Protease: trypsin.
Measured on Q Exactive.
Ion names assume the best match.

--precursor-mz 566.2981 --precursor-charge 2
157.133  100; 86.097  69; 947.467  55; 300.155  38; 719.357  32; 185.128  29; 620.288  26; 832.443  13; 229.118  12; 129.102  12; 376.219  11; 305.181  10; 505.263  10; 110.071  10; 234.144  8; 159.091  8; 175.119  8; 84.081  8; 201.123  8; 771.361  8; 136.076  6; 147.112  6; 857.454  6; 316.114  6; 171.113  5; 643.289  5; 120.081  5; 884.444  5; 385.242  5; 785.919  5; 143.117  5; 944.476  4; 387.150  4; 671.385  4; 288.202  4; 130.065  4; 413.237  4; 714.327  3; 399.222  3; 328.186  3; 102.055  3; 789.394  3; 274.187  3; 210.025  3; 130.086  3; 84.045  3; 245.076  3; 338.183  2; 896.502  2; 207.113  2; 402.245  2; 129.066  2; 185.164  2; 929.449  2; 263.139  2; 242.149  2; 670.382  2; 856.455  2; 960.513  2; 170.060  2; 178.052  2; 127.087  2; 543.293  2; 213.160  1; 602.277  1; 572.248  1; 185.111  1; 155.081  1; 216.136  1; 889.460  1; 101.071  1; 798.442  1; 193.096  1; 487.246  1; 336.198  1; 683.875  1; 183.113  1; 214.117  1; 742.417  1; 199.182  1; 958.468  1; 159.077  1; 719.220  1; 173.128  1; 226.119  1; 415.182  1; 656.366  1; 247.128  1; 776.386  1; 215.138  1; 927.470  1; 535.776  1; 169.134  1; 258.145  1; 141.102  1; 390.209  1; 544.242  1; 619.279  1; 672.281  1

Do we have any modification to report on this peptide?
Modifications to report: none.

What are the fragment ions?
147.112: y1 +K, 234.144: y2 +S, 305.181: y3 +A, 376.219: y4 +A, 505.263: y5 +E, 620.288: y6 +D, 719.357: y7 +V, 832.443: y8 +L, 947.467: y9 +D, 185.128: b2 +AI, 300.155: b3 +D, 413.237: b4 +L, 129.102: y1-H2O, 130.086: y1-NH3, 216.136: y2-H2O, 487.246: y5-H2O, 602.277: y6-H2O, 929.449: y9-H2O, 157.133: a2, 385.242: a4, 159.077: int AS, 185.164: int LV-CO, 201.123: int ID-CO, 213.160: int LV, 229.118: int ID, 245.076: int DE, 316.114: int DEA, 328.186: int DLV, 387.150: int DEAA, 415.182: int VDEA, 84.045: immonium E-H2O, 84.081: immonium K-NH3, 86.097: immonium L/I, 102.055: immonium E

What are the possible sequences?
{"AIDLVDEAASK": "confident, 99%"}

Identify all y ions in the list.
y1, y2, y3, y4, y5, y6, y7, y8 and y9.